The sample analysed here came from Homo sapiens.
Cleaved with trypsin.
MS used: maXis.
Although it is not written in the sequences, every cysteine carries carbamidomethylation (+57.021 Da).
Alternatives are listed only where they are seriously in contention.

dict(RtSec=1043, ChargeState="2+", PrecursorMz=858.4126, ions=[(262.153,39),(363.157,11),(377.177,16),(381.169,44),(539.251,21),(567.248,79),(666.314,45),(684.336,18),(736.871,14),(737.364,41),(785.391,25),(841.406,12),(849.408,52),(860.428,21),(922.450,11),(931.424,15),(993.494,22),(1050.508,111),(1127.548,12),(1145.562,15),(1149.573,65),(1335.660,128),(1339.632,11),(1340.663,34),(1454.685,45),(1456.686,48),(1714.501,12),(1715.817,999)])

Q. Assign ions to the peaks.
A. 262.153 [y2] | 377.177 [y3] | 684.336 [y6] | 785.391 [y7] | 922.450 [y8] | 993.494 [y9] | 1050.508 [y10] | 1149.573 [y11] | 1335.660 [y12] | 736.871 [y13(2+)] | 381.169 [b3] | 567.248 [b4] | 666.314 [b5] | 931.424 [b8] | 1145.562 [b10] | 1339.632 [b12] | 1454.685 [b13] | 363.157 [b3-H2O] | 1127.548 [b10-H2O] | 539.251 [a4] | 849.408 [precursor-H2O(2+)] | 1715.817 [precursor]

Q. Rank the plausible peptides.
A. GWHWVGAHTLGHN(deam)SR, probability 99%